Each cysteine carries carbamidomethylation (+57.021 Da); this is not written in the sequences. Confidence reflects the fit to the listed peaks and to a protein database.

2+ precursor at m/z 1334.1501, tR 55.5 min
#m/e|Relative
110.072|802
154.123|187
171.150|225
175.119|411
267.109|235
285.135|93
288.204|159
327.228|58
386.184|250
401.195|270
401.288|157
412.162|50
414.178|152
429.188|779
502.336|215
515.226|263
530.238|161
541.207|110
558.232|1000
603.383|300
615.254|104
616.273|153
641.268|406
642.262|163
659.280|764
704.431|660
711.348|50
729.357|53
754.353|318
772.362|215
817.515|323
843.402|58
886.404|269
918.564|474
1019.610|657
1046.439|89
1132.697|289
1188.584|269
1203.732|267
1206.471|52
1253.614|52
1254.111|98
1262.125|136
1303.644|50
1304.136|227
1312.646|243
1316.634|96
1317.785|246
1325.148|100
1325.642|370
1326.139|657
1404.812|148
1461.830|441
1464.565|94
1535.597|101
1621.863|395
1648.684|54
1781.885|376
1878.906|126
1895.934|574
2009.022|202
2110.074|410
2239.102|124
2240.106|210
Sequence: [Carbamyl]-TFHETLNCCGSNALTTLTTTILR
Posterior probability: 0.90
Elemental formula: C111H183N33O39S2
Monoisotopic mass: 2666.2792 Da
Error: +2.4 ppm
Bonds covered: 22 of 22
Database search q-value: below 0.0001
Species: Mus musculus
Observed mass: 2666.286 Da
Peak identities: 110.072 imm. H | 175.119 y1+ | 267.109 internal HE | 285.135 internal FH | 288.204 y2+ | 401.195 a3+ | 401.288 y3+ | 414.178 internal FHE | 429.188 b3+ | 502.336 y4+ | 515.226 internal FHET | 530.238 a4+ | 558.232 b4+ | 603.383 y5+ | 641.268 b5-H2O+ | 659.280 b5+ | 704.431 y6+ | 754.353 b6-H2O+ | 772.362 b6+ | 817.515 y7+ | 886.404 b7+ | 918.564 y8+ | 1019.610 y9+ | 1046.439 b8+ | 1132.697 y10+ | 1188.584 y21++ | 1203.732 y11+ | 1206.471 b9+ | 1253.614 y22-NH3++ | 1254.111 y22-NH3++ M+1 | 1262.125 y22++ | 1317.785 y12+ | 1325.148 parent-H2O++ | 1325.642 parent-NH3++ | 1326.139 parent-NH3++ M+1 | 1404.812 y13+ | 1461.830 y14+ | 1464.565 b12+ | 1535.597 b13+ | 1621.863 y15+ | 1648.684 b14+ | 1781.885 y16+ | 1878.906 y17-NH3+ | 1895.934 y17+ | 2009.022 y18+ | 2110.074 y19+ | 2239.102 y20+ | 2240.106 y20+ M+1

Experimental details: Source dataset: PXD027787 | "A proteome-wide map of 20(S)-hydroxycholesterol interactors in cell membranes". Organism: Mus musculus. Sample conditions: strain: NIH3T3; material: cell lysate; extract: biotinylated 20(S)-hydroxycholesterol probe pulldown. Digestion protease: trypsin. The data were collected using HCD fragmentation.